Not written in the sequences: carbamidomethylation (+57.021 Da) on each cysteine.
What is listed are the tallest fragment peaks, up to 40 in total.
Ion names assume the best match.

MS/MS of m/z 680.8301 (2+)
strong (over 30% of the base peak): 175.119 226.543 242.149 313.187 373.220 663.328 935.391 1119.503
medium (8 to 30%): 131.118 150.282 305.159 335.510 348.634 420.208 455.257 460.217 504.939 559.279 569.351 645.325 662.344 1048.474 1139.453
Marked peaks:
175.119 → y1 +R
373.220 → y3 +PT
559.279 → y5 +AD
935.391 → y8 +CTD
1048.474 → y9 +I
1119.503 → y10 +A
242.149 → b2 +LQ
313.187 → b3 +A
Proposed peptide: LQAICTDADPTR (almost certain)
Elemental formula: C55H93N17O21S; Error: +0.3 ppm; Cleavages seen: 6 of 11; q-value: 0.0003; Measured neutral mass: 1359.646 Da

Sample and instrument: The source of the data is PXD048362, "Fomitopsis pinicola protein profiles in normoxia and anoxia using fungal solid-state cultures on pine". The sample was prepared from Fomitopsis pinicola. Protease for the digest: trypsin. Source instrument: Orbitrap Exploris 480.